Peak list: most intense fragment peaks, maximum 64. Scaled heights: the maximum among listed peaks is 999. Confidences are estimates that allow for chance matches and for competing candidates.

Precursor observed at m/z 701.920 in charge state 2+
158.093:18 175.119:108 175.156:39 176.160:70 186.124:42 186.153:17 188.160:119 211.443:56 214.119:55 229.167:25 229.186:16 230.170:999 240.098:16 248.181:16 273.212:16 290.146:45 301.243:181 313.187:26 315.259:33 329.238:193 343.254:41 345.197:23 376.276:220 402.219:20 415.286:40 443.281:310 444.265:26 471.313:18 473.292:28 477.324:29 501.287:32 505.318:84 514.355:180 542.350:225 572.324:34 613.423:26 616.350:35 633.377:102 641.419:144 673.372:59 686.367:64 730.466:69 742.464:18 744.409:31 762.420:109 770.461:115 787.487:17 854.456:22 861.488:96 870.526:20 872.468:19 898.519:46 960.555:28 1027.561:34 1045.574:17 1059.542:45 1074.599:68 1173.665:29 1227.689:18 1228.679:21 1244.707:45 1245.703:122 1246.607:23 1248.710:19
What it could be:
* (+229.16)-VNVVEQEK(+229.16) - 99%
Molecular formula: C56[13C]8H109N13[15N]2O19; Monoisotopic mass: 1401.8233 Da; Intensity explained: 70%; Bonds covered: 7 of 7; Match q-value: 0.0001; Stretches of unproven order: none
Annotated peaks:
186.124 → internal-NV-CO
214.119 → internal-NV
230.170 → intact tag
301.243 → a1
313.187 → internal-NVV
329.238 → b1
376.276 → y1
415.286 → a2
443.281 → b2
505.318 → y2
514.355 → a3
542.350 → b3
613.423 → a4
616.350 → y3-NH3
633.377 → y3
641.419 → b4
742.464 → a5
744.409 → y4-H2O
762.420 → y4
770.461 → b5
861.488 → y5
870.526 → a6
898.519 → b6
960.555 → y6
1027.561 → b7
1074.599 → y7
Probable co-eluting peptide: (+229.16)-DGVANVSIEDR (2+), giving y1 175.119, y2 290.146, b2 402.219, b3 501.287, b4 572.324, b5 686.367, b7 872.468, y10 1059.542

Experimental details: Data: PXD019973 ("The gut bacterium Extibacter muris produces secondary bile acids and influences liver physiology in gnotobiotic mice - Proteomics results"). In terms of species, the sample is from Mus musculus. Experimental condition: material: liver. Protease used: trypsin. Source instrument: Q Exactive HF.